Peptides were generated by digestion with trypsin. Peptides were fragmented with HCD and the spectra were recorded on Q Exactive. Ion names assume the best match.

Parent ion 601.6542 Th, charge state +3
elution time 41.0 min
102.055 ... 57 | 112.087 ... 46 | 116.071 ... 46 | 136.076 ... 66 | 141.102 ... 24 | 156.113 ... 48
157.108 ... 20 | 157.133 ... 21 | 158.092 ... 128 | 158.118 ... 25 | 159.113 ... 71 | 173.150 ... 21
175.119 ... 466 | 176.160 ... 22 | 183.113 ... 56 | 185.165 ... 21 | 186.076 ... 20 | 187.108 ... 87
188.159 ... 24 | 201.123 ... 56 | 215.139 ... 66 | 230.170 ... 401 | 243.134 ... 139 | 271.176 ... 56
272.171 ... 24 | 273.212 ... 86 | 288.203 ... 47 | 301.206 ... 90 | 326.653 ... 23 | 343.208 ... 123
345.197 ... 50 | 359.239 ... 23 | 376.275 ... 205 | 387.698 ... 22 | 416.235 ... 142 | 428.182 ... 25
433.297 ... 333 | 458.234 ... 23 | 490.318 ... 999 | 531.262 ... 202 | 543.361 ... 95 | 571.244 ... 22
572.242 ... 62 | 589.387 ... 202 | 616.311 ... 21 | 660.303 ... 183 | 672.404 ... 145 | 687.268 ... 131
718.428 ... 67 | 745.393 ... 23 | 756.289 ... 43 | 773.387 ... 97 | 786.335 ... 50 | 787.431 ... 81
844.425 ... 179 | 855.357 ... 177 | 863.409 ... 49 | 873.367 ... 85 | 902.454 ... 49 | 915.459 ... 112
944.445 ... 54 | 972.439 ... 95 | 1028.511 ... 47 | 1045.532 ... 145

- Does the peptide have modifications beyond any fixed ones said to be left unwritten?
  Yes, it bears a TMT 6/10/11-plex tag on K15.

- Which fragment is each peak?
  102.055  E immonium
112.087  R-NH3 immonium
230.170  whole tag
376.275  y1
428.182  b8-H2O++
433.297  y2
490.318  y3
572.242  b5
589.387  y4
687.268  b6
718.428  y5
786.335  b7
855.357  b8-H2O
873.367  b8
944.445  a9
972.439  b9

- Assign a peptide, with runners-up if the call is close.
  DDRGQDVSVLEVGGK(tmt)
Est. probability: 99%